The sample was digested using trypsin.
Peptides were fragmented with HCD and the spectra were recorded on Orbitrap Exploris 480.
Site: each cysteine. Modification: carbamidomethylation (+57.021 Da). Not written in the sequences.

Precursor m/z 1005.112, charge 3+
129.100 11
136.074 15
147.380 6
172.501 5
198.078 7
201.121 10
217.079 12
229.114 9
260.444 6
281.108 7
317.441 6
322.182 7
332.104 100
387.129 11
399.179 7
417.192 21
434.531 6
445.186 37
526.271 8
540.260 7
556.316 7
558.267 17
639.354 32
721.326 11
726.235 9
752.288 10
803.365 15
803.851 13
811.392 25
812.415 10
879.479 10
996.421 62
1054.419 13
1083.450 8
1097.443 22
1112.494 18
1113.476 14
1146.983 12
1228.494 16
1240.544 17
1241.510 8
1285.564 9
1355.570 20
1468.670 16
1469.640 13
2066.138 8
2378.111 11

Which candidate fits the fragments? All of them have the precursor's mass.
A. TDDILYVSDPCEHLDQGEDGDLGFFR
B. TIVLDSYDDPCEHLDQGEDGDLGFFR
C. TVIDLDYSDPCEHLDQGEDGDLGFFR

Which one? A, TDDILYVSDPCEHLDQGEDGDLGFFR. Totals of matched b and y ions: 16 for A, 9 for B and 11 for C.

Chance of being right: 99%
Matched peaks:
mz,ion
332.104,b3
996.421,y17 2+
445.186,b4
639.354,y5
811.392,y7
1097.443,y19 2+
417.192,a4
1355.570,y12
1112.494,y10
1240.544,y11
558.267,b5
1468.670,y13
1228.494,y21 2+
803.365,y14 2+
136.074,immonium Y
217.079,b2
1146.983,y20 2+
721.326,b6
387.129,internal PCE
201.121,internal DI-CO
229.114,internal DI
526.271,y4
540.260,b5-H2O
322.182,y2